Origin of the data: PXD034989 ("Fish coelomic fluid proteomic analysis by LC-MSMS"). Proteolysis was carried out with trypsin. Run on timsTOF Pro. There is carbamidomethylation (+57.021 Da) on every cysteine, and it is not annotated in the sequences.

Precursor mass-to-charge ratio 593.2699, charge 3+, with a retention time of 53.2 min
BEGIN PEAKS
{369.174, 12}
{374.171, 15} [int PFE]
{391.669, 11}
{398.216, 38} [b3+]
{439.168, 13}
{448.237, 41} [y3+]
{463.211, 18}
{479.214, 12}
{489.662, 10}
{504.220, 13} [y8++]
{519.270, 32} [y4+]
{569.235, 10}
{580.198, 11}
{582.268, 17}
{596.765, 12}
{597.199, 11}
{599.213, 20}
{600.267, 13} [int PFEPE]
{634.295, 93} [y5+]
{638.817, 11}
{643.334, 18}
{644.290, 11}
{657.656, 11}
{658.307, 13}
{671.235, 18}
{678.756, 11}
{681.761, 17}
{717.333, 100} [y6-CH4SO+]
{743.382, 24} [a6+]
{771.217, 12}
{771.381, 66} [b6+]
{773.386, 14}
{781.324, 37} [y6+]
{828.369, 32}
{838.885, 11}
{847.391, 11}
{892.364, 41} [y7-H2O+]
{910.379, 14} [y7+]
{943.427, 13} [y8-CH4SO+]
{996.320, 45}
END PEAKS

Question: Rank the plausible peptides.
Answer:
- LFHPFEPEM[Oxidation]DACIR - confident, 99%

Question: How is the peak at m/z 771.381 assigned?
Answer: Ion b6+ is the peak at m/z 771.381: the first 6 residues (LFHPFE), charge 1+.

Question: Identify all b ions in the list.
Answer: b3 and b6.

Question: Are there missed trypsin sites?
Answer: The peptide contains none.